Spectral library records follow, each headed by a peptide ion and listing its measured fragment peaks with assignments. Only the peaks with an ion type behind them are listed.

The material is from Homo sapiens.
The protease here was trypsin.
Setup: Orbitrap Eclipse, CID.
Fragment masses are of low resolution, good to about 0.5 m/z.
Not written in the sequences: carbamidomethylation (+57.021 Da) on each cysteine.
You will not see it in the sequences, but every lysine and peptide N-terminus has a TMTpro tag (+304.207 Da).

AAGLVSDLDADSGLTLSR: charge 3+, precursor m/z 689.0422
262.14/13 (y_2)
375.27/16 (y_3)
451.33/12 (y_9-H2O 2+)
459.86/10 (b_7 2+)
476.28/40 (y_4)
477.26/15 (y_4 isotope)
516.29/20 (b_8 2+)
574.02/17 (b_9 2+)
589.47/18 (y_5)
609.55/31 (b_10 2+)
617.41/20 (b_4)
646.43/22 (y_6)
710.58/31 (b_12 2+)
716.46/30 (b_5)
717.47/10 (b_5 isotope)
730.04/43 (b_13-H2O 2+)
733.46/15 (y_7)
739.10/18 (b_13 2+)
795.62/60 (b_14 2+)
837.15/16 (b_15-H2O 2+ or y_17-NH3 2+)
846.16/50 (b_15 2+)
848.47/20 (y_8)
893.73/100 (b_16-H2O 2+)
902.72/12 (b_16 2+)
918.54/15 (b_7)
919.50/16 (y_9)
946.25/32 (b_17 2+)
1034.52/16 (y_10)
Certainty: confident

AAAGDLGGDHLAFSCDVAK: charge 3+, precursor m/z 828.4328
451.31/31 (y_1)
522.35/38 (y_2)
585.36/77 (b_10 2+)
621.40/22 (y_3)
641.89/69 (b_11 2+)
677.48/100 (b_12 2+)
690.36/37 (b_5)
726.51/22 (y_10 2+)
736.44/33 (y_4)
751.00/68 (b_13 2+)
785.56/23 (b_14-H2O 2+ or b_6-H2O)
794.56/20 (b_14 2+)
896.43/22 (y_5)
897.62/43 (y_14 2+)
932.07/69 (b_16 2+)
981.62/53 (b_17 2+)
983.49/53 (y_6)
1017.14/40 (b_18 2+)
1032.44/32 (b_9)
1130.51/42 (y_7)
1201.50/36 (y_8)
1202.50/21 (y_8 isotope)
Certainty: confident

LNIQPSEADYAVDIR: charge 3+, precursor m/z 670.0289
323.30/13 (b_3 2+)
387.32/13 (b_4 2+)
403.23/11 (y_3)
502.32/12 (y_4)
532.35/30 (b_2)
573.37/9 (y_5)
579.44/14 (b_8 2+)
609.51/14 (y_11-H2O 2+)
618.52/100 (y_11 2+)
645.42/9 (b_3)
718.58/11 (b_10 2+)
736.52/91 (y_6)
737.46/7 (y_6 isotope)
754.08/27 (b_11 2+)
773.51/74 (b_4)
774.51/23 (b_4 isotope)
803.61/21 (b_12 2+)
851.46/12 (y_7)
917.74/8 (b_14 2+)
922.52/11 (y_8)
1235.61/28 (y_11)
1236.61/17 (y_11 isotope)
Certainty: confident

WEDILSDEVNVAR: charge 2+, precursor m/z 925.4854
491.28/22 (b_1)
558.27/20 (y_5)
687.39/69 (y_6)
735.39/100 (b_3)
802.62/26 (y_7)
848.48/48 (b_4)
889.52/39 (y_8)
961.54/39 (b_5)
1002.48/34 (y_9)
1020.51/21 (a_6)
1115.58/98 (y_10)
1116.67/29 (y_10 isotope)
1163.61/51 (b_7)
1230.60/34 (y_11)
1292.68/25 (b_8)
1359.64/43 (y_12)
Certainty: confident